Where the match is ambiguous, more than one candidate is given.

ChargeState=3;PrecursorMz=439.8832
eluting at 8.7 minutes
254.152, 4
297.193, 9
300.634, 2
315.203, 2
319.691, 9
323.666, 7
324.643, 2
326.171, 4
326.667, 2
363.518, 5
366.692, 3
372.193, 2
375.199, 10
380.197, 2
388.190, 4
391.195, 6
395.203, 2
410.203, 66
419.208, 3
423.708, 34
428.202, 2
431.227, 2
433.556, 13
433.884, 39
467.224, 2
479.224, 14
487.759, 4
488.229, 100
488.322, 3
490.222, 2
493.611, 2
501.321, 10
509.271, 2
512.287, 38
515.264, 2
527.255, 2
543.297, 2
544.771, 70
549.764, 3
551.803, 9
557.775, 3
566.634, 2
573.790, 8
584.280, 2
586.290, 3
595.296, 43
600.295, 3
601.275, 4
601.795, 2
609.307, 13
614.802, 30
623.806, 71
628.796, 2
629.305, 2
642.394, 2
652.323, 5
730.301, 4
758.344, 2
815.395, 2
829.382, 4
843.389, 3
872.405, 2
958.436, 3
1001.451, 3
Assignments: 375.199 -> y3 +EAR, 490.222 -> y4 +D, 323.666 -> y5^2+ +R, 388.190 -> y6^2+ +E, 423.708 -> y7^2+ +A, 488.229 -> y8^2+ +E, 544.771 -> y9^2+ +L, 363.518 -> y9^3+, 595.296 -> y10^2+ +T, 623.806 -> y11^2+ +G, 629.305 -> y5-NH3, 758.344 -> y6-NH3, 829.382 -> y7-NH3, 958.436 -> y8-NH3, 479.224 -> y8-H2O^2+, 586.290 -> y10-H2O^2+, 614.802 -> y11-H2O^2+, 433.884 -> p-H2O^3+
Leading candidate: AGTLEAERDEAR 99%
Mass error: -3.2 ppm | Intensity explained: 62% | Cleavages seen: 9 of 11 | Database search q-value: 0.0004 | Species: Myxococcus xanthus | Neutral mass: 1316.628 Da | Order not fixed by the main ion series: E10-R12

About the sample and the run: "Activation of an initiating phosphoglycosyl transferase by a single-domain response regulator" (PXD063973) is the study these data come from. This one is from Myxococcus xanthus DK 1622. Peptides were generated by digestion with trypsin. Instrument used: Orbitrap Exploris 480. Fragmentation used: HCD.